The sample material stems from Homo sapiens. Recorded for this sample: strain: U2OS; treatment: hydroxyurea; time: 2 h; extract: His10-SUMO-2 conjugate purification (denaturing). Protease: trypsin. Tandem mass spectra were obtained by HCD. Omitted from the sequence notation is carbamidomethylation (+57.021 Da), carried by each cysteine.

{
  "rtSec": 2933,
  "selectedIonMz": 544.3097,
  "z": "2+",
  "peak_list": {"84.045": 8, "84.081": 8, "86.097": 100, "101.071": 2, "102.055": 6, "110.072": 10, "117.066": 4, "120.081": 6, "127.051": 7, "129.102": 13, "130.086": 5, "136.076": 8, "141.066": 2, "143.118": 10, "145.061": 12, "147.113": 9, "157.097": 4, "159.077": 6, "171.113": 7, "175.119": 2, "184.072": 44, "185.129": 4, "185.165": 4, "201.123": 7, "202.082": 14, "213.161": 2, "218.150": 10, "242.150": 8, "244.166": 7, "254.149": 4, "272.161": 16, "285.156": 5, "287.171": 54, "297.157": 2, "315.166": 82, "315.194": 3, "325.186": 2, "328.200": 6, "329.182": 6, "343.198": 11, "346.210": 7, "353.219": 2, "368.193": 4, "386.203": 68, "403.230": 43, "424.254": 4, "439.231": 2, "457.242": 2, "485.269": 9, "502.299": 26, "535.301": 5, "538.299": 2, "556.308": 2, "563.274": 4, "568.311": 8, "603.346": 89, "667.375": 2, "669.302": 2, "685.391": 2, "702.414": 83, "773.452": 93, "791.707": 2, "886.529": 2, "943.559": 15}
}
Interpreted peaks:
- 147.113: y1 +K
- 218.150: y2 +A
- 346.210: y3 +Q
- 403.230: y4 +G
- 502.299: y5 +V
- 603.346: y6 +T
- 702.414: y7 +V
- 773.452: y8 +A
- 886.529: y9 +L
- 943.559: y10 +G
- 145.061: b1 +[+43.0058]-T
- 202.082: b2 +G
- 315.166: b3 +L
- 386.203: b4 +A
- 485.269: b5 +V
- 685.391: b7 +TV
- 129.102: y1-H2O
- 130.086: y1-NH3
- 201.123: y2-NH3
- 328.200: y3-H2O
- 329.182: y3-NH3
- 343.198: y7-NH3²⁺
- 184.072: b2-H2O
- 297.157: b3-H2O
- 368.193: b4-H2O
- 568.311: b6-H2O
- 667.375: b7-H2O
- 117.066: a1
- 287.171: a3
- 535.301: precursor-H2O²⁺
- 143.118: int. GL-CO
- 157.097: int. VG
- 171.113: int. GL
- 185.129: int. LA
- 242.150: int. GLA
- 254.149: int. AVT-H2O
- 272.161: int. AVT
- 285.156: int. VGQ
- 84.045: immonium Q-NH3
- 84.081: immonium K-NH3
- 86.097: immonium L/I
- 101.071: immonium Q
Peptide call: [+43.0058]-TGLAVTVGQAK, very high, 99%
Mass error: +1.4 ppm; Explained intensity: 91%; Cleavages seen: 10 of 10